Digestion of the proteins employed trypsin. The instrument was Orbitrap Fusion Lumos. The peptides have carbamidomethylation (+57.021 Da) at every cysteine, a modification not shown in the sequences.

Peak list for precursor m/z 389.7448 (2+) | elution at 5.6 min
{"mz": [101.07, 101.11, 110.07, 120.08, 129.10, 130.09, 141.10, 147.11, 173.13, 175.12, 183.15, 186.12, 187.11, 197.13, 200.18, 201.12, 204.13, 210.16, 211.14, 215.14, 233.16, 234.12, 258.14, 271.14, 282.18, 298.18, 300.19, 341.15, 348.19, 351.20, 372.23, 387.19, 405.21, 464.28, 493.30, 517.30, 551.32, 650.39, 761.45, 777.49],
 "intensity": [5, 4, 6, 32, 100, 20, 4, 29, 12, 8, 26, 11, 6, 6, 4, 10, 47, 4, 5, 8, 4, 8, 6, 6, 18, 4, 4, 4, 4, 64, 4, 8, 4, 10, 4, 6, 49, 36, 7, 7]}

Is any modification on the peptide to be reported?
The answer is no.

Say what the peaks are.
* 101.11 = a1
* 120.08 = imm(F)
* 129.10 = y1-H2O
* 130.09 = y1-NH3
* 147.11 = y1
* 173.13 = int SL-CO
* 186.12 = y2-H2O
* 187.11 = y2-NH3
* 200.18 = a2
* 201.12 = int SL
* 204.13 = y2
* 210.16 = b2-H2O
* 211.14 = b2-NH3
* 282.18 = int VSL-H2O
* 298.18 = b3-NH3
* 300.19 = int VSL
* 348.19 = int SLF
* 351.20 = y3
* 405.21 = int SLFG
* 464.28 = y4
* 551.32 = y5
* 650.39 = y6

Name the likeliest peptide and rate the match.
KVSLFGK
ID confidence: 99%

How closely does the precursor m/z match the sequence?
The error is +0.2 ppm relative to the theoretical m/z of 389.7447.

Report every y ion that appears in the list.
y1, y2, y3, y4, y5 and y6.